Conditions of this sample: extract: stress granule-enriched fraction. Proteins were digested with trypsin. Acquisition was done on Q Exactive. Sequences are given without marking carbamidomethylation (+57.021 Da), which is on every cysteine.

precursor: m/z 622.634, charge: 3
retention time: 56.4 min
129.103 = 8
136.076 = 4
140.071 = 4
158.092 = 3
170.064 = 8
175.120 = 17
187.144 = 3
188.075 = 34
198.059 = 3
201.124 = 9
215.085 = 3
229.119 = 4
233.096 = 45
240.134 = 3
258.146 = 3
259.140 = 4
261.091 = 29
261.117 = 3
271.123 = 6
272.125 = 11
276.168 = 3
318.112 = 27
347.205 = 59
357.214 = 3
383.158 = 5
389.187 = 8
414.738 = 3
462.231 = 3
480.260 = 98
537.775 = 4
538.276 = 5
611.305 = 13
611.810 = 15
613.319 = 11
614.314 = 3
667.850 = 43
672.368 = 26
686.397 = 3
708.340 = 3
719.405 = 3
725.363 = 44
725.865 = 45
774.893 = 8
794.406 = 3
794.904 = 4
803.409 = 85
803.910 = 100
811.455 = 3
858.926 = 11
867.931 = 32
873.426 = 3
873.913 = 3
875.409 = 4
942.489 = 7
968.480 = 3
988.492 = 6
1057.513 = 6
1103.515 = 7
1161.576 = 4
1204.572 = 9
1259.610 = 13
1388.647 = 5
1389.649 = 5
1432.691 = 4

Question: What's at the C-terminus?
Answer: Arginine [R].

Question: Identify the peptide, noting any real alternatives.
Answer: {"MEGVDIFDMRPLDATR": 0.99}

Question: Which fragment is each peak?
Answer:
* 175.12 = y1 +R
* 276.17 = y2 +T
* 347.21 = y3 +A
* 462.23 = y4 +D
* 672.37 = y6 +PL
* 414.74 = y7^2 +R
* 480.26 = y8^2 +M
* 537.78 = y9^2 +D
* 611.31 = y10^2 +F
* 667.85 = y11^2 +I
* 725.36 = y12^2 +D
* 774.89 = y13^2 +V
* 803.41 = y14^2 +G
* 867.93 = y15^2 +E
* 261.09 = b2 +ME
* 318.11 = b3 +G
* 158.09 = y1-NH3
* 259.14 = y2-NH3
* 942.49 = y8-NH3
* 1057.51 = y9-NH3
* 1204.57 = y10-NH3
* 1432.69 = y12-NH3
* 794.41 = y14-H2O^2
* 858.93 = y15-H2O^2
* 233.10 = a2
* 201.12 = int(DI-CO)
* 229.12 = int(DI)
* 272.13 = int(GVD)
* 538.28 = y9^2 13C
* 611.81 = y10^2 13C
* 725.87 = y12^2 13C
* 794.90 = y14-H2O^2 13C
* 803.91 = y14^2 13C

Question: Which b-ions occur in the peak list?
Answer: b2 and b3.

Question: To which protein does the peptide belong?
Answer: Cytochrome c oxidase subunit 4, mitochondrial (MDCFG202_LOCUS108276, A0A9N8NG76, Gibberella zeae), residues 177 to 192; the same sequence is also encoded elsewhere (other genes: 1).

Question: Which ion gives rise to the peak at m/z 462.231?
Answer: m/z 462.231 corresponds to y4, i.e. the last 4 residues (DATR), charge 1+.